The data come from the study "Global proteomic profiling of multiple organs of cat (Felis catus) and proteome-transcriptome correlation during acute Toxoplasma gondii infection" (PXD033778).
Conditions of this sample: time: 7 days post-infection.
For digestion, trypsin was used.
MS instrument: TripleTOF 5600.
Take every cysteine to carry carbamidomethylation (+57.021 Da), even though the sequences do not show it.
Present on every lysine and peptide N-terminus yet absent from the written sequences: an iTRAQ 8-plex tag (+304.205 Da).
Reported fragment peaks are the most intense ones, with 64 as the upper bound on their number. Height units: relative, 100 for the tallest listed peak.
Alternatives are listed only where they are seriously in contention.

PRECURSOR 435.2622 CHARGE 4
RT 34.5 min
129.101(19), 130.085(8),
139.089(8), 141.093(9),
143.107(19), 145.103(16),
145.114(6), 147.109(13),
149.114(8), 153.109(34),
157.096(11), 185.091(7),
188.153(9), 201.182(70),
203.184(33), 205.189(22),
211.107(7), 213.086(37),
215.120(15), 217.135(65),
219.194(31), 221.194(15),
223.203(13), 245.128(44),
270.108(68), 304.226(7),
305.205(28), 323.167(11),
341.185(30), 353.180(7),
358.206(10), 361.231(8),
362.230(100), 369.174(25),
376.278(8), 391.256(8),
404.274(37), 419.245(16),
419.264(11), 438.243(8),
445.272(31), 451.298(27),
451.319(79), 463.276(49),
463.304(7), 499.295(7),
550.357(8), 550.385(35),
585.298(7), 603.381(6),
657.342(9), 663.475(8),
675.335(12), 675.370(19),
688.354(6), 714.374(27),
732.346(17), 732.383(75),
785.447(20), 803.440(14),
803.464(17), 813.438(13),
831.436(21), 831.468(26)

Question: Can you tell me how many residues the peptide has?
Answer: It contains 11 residues.

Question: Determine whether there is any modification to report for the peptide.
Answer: The answer is no.

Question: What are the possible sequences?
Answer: GTPDGVPFIVK
Match probability: 99%

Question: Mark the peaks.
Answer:
| m/z | ion |
|---|---|
| 270.108 | internal PDG |
| 362.230 | b1 |
| 369.174 | internal PDGV |
| 445.272 | b2-H2O |
| 451.319 | y1 |
| 463.276 | b2 |
| 550.385 | y2 |
| 657.342 | b4-H2O |
| 663.475 | y3 |
| 675.370 | b4 |
| 714.374 | b5-H2O |
| 732.383 | b5 |
| 813.438 | b6-H2O |
| 831.436 | b6 |

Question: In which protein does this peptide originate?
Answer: Rho GTPase activating protein 45 (ARHGAP45, A0ABI8AA57), residues 783 to 793.

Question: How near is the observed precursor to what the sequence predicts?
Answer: Theoretical m/z = 435.2644, thus error = -5.1 ppm.